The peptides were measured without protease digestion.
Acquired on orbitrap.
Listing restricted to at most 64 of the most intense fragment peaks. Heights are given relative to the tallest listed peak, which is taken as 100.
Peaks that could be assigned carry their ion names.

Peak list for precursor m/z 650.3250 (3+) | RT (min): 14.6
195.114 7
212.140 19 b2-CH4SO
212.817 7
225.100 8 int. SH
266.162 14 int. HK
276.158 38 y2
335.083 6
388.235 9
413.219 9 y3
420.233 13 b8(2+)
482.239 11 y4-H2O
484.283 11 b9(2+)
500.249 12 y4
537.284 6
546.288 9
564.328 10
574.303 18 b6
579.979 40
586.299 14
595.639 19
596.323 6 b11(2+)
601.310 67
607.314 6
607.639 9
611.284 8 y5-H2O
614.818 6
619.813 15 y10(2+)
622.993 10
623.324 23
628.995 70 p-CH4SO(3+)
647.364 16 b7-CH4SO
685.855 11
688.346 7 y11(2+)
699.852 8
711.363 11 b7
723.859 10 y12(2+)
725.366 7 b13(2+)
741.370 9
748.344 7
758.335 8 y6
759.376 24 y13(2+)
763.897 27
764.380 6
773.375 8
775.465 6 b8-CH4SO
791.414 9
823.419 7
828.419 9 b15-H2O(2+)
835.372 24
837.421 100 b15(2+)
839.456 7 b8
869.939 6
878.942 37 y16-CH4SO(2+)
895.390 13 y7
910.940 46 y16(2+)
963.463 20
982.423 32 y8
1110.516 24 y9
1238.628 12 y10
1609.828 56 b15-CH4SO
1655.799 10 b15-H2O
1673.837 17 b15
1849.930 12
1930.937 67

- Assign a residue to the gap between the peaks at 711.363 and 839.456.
  The gap amounts to 128.093; the matching residue is lysine (K) at residue mass 128.095.

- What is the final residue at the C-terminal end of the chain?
  Glutamate, written E.

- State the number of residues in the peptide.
  Its length is 17 residues.

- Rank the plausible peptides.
  - KM[Oxidation]GVAAHKKSHEESHKE 0.90

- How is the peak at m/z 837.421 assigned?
  The peak at m/z 837.421 is assigned to b15(2+), which represents the first 15 residues (KMGVAAHKKSHEESH), charge 2+.

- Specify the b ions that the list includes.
  b6, b7, b8, b9, b11, b13 and b15.

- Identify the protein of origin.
  Protein S100-A8 (S100A8, P05109), residues 77 to 93.

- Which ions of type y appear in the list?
  y2, y3, y4, y6, y7, y8, y9, y10, y11, y12, y13 and y16.